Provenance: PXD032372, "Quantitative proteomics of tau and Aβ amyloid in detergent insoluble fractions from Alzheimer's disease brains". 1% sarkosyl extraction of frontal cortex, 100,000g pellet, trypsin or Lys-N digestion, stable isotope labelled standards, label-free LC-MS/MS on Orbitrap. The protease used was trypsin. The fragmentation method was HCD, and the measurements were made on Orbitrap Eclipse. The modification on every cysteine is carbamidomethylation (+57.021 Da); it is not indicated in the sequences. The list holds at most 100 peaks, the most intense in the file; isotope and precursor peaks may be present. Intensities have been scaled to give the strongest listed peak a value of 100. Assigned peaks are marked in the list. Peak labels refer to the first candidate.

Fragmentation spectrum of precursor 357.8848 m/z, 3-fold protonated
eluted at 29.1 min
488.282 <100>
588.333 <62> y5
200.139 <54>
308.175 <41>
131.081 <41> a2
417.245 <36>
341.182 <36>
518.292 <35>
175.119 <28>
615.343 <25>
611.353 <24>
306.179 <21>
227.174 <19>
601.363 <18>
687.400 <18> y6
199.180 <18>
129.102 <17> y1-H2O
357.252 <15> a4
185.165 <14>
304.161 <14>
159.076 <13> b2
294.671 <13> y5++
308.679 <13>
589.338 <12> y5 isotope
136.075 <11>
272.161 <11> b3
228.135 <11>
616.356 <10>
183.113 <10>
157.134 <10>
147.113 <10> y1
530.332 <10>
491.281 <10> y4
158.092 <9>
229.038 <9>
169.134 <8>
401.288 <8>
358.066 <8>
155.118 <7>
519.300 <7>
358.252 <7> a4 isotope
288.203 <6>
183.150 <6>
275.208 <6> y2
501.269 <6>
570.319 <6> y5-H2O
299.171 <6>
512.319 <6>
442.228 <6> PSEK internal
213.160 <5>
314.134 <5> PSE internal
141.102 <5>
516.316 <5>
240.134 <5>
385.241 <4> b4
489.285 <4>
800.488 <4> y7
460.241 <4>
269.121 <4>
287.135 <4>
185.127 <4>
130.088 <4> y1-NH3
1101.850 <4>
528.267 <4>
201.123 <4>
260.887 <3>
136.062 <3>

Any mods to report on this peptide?
No modifications to list.

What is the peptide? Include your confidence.
SAILVPSEKK
Conf.: 0.99
Alternatives: none found

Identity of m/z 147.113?
The peak at m/z 147.113 comes from y1, that is, the last residue (K), charge 1+.

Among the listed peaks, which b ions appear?
b2, b3 and b4.

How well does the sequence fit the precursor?
Error in ppm: -0.9 (calculated m/z 357.8851).